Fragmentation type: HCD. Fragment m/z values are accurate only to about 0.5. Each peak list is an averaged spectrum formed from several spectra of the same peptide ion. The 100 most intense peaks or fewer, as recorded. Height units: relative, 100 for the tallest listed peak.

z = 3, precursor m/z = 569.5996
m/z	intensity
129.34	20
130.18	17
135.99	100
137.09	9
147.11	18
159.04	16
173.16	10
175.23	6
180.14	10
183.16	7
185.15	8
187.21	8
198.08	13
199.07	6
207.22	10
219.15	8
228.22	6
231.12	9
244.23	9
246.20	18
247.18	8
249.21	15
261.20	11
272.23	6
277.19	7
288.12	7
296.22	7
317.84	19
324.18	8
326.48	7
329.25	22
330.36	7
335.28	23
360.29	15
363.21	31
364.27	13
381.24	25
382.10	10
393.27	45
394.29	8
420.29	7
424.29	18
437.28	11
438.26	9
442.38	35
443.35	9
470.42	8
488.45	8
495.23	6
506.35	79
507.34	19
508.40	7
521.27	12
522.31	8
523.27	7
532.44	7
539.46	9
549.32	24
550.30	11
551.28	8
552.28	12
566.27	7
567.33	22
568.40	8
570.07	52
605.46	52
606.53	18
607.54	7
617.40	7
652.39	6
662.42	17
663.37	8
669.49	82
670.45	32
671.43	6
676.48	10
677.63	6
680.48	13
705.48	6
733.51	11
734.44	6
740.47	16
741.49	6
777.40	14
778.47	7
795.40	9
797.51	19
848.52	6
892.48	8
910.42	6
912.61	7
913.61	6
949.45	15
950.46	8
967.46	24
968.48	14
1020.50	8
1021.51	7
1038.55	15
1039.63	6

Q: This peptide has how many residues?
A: Length: 14 residues.

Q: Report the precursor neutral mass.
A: With 1.00728 as the proton mass, (m/z − 1.00728) × 3 = 1705.777 Da.

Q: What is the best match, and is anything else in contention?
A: ENHWLDDGAYLM[Oxidation]VK
Confidence in the match: almost certain

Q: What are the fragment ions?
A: 135.99 immonium Y, 669.49 y5, 506.35 y4, 393.27 y3, 670.45 y5 isotope, 363.21 b3-H2O, 381.24 b3, 549.32 b4-H2O, 967.46 b8, 335.28 y5++, 567.33 b4, 507.34 y4 isotope, 797.51 y7, 147.11 y1, 246.20 y2, 662.42 b5-H2O, 159.04 immonium W, 740.47 y6, 949.45 b8-H2O, 1038.55 b9, 777.40 b6-H2O, 968.48 b8 isotope, 680.48 b5, 244.23 b2, 795.40 b6, 1020.50 b9-H2O, 394.29 y3 isotope, 950.46 b8-H2O isotope, 568.40 b4 isotope, 912.61 y8, 1039.63 b9 isotope, 910.42 b7, 741.49 y6 isotope, 228.22 y2-H2O

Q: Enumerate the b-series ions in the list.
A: b2, b3, b4, b5, b6, b7, b8 and b9.

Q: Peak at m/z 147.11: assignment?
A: m/z 147.11 is assigned as y1, that is, the last residue (K), charge 1+.

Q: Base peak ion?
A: The m/z 135.99 peak is immonium Y, meaning the immonium ion of tyrosine.

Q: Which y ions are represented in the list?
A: y1, y2, y3, y4, y5, y6, y7 and y8.